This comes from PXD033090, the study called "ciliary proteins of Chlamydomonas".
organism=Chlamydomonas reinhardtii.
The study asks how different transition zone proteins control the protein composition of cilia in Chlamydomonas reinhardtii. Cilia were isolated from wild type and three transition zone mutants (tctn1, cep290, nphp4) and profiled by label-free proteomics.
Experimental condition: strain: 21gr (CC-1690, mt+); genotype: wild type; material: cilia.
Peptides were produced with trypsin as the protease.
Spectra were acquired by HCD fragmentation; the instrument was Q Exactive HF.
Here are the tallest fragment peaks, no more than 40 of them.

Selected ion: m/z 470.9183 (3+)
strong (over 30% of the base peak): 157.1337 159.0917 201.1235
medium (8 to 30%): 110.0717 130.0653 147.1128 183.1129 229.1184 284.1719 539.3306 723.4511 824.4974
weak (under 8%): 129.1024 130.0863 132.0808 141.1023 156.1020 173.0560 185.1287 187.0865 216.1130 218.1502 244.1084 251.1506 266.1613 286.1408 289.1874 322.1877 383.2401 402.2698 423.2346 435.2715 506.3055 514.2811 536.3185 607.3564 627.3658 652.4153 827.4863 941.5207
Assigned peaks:
a2+ 201.1235
immonium W 159.0917
immonium H 110.0717
y8+ 824.4974
b2+ 229.1184
y1+ 147.1128
y7+ 723.4511
y5+ 539.3306
y1-H2O+ 129.1024
y1-NH3+ 130.0863
y4+ 402.2698
internal ALH 322.1877
internal GW 244.1084
internal LH 251.1506
internal GW-CO 216.1130
y2+ 218.1502
y6+ 652.4153
y3+ 289.1874
internal TALH 423.2346
internal DG 173.0560
internal LDG 286.1408
internal ALHL 435.2715
Candidates, best first:
- DLDGWTALHLAAK | 99%
Precursor error: +2.0 ppm; Backbone bonds with an ion: 9 of 12; Protein: Uncharacterized protein (CHLRE_17g746697v5, A0A2K3CS38); Species: Chlamydomonas reinhardtii; Measured neutral mass: 1409.733 Da
Further peaks fit a co-eluting peptide: AIDGLNSLLMVHK [z=3] - b2+ 185.1287, y2+ 284.1719, y3+ 383.2401, y4+ 514.2811, y5+ 627.3658, y7+ 827.4863, y8+ 941.5207